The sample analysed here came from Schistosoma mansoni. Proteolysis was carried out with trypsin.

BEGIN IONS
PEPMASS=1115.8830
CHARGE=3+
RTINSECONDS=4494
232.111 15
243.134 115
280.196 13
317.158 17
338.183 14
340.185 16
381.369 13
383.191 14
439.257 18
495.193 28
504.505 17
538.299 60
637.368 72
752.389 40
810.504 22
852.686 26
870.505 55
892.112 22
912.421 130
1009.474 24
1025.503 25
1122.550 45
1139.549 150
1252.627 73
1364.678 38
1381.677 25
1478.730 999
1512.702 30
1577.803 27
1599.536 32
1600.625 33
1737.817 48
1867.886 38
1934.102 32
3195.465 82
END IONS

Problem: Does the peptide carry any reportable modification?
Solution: Yes, record oxidation on M12, carbamidomethylation on C15 and carbamidomethylation on C22.

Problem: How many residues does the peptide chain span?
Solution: Residues: 28.

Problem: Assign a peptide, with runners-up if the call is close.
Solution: {"ELITGISRPSYM[+15.9949]IMC[+57.0215]VPEINLC[+57.0215]DVSLYR": "highly likely", "ELITGISRPSYMIM[+15.9949]C[+57.0215]VPEINLC[+57.0215]DVSLYR": "less likely"}
The doubt is over which residue is modified.

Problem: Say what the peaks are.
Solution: y(2) (338.183) | y(4) (538.299) | y(5) (637.368) | y(6) (752.389) | y(7) (912.421) | y(8) (1025.503) | y(9) (1139.549) | y(10) (1252.627) | y(11) (1381.677) | y(12) (1478.730) | y(13) (1577.803) | y(14) (1737.817) | b(2) (243.134) | b(8) (870.505) | b(12) (1364.678) | b(16) (1867.886) | b(4)-H2O (439.257) | int. PEI (340.185) | int. PSYM[+15.9949] (495.193)

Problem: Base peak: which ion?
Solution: m/z 1478.730 is y(12): the last 12 residues (PEINLCDVSLYR), charge 1+.

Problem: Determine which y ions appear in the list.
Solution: y2, y4, y5, y6, y7, y8, y9, y10, y11, y12, y13 and y14.